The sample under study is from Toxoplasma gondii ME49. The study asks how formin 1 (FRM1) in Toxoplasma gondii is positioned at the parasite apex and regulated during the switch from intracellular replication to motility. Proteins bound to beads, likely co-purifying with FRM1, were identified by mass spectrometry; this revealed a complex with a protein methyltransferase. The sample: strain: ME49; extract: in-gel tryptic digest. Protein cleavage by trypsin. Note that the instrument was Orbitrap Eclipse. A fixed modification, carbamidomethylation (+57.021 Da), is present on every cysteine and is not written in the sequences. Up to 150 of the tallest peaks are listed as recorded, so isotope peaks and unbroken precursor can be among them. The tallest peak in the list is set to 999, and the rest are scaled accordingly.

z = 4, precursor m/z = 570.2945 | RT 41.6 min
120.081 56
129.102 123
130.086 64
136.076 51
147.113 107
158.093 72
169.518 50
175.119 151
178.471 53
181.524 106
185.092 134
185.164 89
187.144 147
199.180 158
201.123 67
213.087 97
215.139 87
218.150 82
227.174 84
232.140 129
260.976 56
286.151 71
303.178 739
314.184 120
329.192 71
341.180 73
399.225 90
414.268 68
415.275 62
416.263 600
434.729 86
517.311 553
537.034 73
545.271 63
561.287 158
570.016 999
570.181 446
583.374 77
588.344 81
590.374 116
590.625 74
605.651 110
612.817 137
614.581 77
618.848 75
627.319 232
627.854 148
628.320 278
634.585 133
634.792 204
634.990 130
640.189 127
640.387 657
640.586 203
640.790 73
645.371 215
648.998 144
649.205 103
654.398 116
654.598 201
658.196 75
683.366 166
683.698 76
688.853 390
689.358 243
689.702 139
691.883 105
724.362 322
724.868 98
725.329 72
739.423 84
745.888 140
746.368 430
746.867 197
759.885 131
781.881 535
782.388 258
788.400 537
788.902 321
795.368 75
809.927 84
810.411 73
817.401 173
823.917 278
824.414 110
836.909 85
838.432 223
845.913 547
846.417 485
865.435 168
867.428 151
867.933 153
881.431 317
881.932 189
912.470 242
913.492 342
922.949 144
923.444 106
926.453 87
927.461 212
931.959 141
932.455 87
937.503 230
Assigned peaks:
175.12,y1
232.14,y2
303.18,y3
416.26,y4
517.31,y5
588.34,y6
645.37,y7
627.85,y13^2+
691.88,y14^2+
213.09,b2
795.37,b7
688.85,b12^2+
746.37,b13^2+
781.88,b14^2+
817.40,b15^2+
545.27,b15^3+
845.91,b16^2+
881.43,b17^2+
931.96,b18^2+
158.09,y1-17
286.15,y3-17
314.18,y7-18^2+
618.85,y13-18^2+
683.37,y14-17^2+
836.91,b16-18^2+
922.95,b18-18^2+
185.09,a2
187.14,internal TL-28
215.14,internal TL
689.36,b12^2+ iso1
746.87,b13^2+ iso1
782.39,b14^2+ iso1
846.42,b16^2+ iso1
881.93,b17^2+ iso1
923.44,b18-18^2+ iso1
932.46,b18^2+ iso1
Candidates:
1. DPERPEATQVRPDAAGATLAGR 99%
Mods: none | Elemental formula: C94H156N32O34 | Precursor error: +1.2 ppm | Intensity explained: 43% | Organism: Toxoplasma gondii